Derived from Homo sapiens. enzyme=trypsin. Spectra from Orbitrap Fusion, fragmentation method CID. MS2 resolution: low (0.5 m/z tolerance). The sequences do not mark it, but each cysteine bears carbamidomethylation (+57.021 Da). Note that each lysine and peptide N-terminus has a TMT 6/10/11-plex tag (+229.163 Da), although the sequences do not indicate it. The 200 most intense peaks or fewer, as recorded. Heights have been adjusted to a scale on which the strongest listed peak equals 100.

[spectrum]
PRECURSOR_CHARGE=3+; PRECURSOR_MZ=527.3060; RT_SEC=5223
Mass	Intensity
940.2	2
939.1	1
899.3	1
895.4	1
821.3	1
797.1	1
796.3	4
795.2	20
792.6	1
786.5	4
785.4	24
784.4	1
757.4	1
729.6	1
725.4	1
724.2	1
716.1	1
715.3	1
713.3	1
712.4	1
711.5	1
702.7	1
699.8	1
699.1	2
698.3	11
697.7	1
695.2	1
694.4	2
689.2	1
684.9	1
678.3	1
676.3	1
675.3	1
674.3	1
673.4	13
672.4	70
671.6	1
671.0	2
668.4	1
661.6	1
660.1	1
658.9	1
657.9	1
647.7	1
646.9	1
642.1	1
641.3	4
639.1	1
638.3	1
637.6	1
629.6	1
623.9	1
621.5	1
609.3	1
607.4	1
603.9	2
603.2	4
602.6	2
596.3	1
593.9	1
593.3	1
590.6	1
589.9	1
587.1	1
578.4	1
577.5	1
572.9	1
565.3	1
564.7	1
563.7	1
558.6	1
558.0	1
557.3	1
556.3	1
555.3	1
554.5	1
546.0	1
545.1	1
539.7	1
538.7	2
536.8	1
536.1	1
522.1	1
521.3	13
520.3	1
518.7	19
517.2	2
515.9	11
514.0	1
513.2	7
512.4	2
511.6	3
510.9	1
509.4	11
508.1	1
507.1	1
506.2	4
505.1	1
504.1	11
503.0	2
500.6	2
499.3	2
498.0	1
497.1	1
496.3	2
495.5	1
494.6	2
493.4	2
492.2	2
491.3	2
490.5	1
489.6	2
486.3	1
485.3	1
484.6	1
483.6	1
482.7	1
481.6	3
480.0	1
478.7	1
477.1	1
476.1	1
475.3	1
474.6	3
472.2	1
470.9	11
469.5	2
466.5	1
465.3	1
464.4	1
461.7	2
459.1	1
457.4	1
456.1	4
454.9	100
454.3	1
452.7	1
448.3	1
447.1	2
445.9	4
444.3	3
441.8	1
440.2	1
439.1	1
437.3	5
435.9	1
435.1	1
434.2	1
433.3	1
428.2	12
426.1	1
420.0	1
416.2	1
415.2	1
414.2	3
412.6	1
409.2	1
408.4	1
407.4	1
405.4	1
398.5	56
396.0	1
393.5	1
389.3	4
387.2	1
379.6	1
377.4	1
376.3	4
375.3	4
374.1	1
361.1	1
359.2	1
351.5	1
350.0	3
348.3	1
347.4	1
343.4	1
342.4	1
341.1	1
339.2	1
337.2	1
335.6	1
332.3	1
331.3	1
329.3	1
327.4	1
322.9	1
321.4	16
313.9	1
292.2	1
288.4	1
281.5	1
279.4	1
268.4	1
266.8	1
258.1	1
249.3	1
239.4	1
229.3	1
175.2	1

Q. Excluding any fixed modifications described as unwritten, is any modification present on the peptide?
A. No, nothing to report.

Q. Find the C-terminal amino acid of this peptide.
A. R (arginine).

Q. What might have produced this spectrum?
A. TLIDLPGHESLR
Assignment confidence: 0.99

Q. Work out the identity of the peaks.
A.
- 321.4: y5++
- 375.3: y3
- 398.5: y7++
- 444.3: b2
- 454.9: y8++
- 504.1: y4
- 505.1: y4 isotope
- 521.3: prec-H2O+++
- 538.7: b8++
- 603.2: b9++
- 641.3: y5
- 642.1: y5 isotope
- 672.4: b4
- 673.4: b4 isotope
- 694.4: b11-H2O++
- 698.3: y6
- 699.1: y6 isotope
- 785.4: b5
- 786.5: b5 isotope

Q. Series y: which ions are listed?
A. y3, y4, y5, y6, y7 and y8.